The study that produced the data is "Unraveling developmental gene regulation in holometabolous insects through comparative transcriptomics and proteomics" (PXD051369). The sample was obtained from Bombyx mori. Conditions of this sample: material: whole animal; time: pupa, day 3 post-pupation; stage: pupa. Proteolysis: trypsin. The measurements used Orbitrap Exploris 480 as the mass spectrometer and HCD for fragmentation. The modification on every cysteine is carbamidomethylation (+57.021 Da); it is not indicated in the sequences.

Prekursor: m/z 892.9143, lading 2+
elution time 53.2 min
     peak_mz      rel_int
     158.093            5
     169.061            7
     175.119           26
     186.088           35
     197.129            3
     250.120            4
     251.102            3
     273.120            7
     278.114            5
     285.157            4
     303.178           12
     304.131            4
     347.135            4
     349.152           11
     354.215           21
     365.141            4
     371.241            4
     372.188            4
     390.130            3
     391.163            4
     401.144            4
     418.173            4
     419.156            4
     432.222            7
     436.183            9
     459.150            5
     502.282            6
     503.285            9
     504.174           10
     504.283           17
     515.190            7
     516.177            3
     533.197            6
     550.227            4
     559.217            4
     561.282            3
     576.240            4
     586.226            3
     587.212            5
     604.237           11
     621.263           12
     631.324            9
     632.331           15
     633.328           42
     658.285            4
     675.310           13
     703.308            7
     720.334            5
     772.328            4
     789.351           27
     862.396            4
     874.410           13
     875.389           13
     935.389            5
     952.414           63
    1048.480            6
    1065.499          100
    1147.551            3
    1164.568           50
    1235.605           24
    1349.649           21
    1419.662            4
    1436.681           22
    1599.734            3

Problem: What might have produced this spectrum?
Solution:
1. ANYSNAVLYNNEEQR (almost certain)

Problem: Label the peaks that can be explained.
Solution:
y(8)	1065.499
y(7)	952.414
y(9)	1164.568
b(2)	186.088
y(6)	789.351
y(1)	175.119
y(10)	1235.605
y(12)	1436.681
y(11)	1349.649
y(5)	675.310
b(6)	621.263
y(2)	303.178
b(6)-NH3	604.237
b(3)	349.152
b(4)	436.183
b(2)-NH3	169.061
internal SNA	273.120
y(3)	432.222
b(7)-NH3	703.308
y(8)-NH3	1048.480
b(5)-NH3	533.197
internal NY	278.114
a(2)	158.093
b(7)	720.334
y(7)-NH3	935.389
b(4)-H2O	418.173
b(5)	550.227
y(5)-NH3	658.285
y(6)-NH3	772.328
internal NAV	285.157
b(4)-NH3	419.156
internal NY-CO	250.120
internal SNAV	372.188
y(12)-NH3	1419.662
y(13)	1599.734
internal YS	251.102
y(9)-NH3	1147.551